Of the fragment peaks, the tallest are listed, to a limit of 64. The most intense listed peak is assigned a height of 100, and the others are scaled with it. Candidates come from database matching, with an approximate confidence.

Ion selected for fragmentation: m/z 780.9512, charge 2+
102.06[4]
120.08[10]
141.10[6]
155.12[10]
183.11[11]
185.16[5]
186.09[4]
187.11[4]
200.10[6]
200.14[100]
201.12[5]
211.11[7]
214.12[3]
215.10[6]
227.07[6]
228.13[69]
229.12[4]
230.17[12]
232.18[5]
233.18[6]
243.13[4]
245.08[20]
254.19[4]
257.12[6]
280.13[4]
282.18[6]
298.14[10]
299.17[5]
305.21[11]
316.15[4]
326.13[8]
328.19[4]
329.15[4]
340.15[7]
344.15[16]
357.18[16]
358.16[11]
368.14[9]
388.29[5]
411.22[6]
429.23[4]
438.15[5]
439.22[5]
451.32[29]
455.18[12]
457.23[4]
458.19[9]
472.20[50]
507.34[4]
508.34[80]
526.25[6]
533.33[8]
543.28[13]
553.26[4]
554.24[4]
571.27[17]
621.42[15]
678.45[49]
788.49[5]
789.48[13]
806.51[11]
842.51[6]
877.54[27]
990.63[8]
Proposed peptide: NIEDVIAQGIGK(+304.21) (confidence 99%)
PTMs: a TMTpro tag on K12
Chemical formula: C62[13C]7H118N16[15N]2O22
Monoisotopic mass: 1559.8844 Da
Mass error: +2.2 ppm
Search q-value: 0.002
Organism: Homo sapiens
Observed mass: 1559.888 Da
Order not fixed by the main ion series: N1-I2
Assignments: y1 at 451.32; y2 at 508.34; y3 at 621.42; y4 at 678.45; y5 at 806.51; y6 at 877.54; y7 at 990.63; b2 at 228.13; b3 at 357.18; b4 at 472.20; b5 at 571.27; y5-NH3 at 789.48; b2-NH3 at 211.11; b3-NH3 at 340.15; b4-NH3 at 455.18; b5-H2O at 553.26; b5-NH3 at 554.24; a2 at 200.14; a5 at 543.28; QG internal at 186.09; DV-CO internal at 187.11; AQ internal at 200.10; DV internal at 215.10; ED-H2O internal at 227.07; IE internal at 243.13; ED internal at 245.08; AQG internal at 257.12; QGI internal at 299.17; EDV-H2O internal at 326.13; DVI internal at 328.19; EDV internal at 344.15; IED internal at 358.16; IEDV internal at 457.23; immonium E at 102.06; intact tag at 305.21

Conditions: Organism: Homo sapiens. The sample: strain: HEK293; material: cells; fraction: 8. Digestion protease: trypsin. Instrument: Q Exactive, HCD.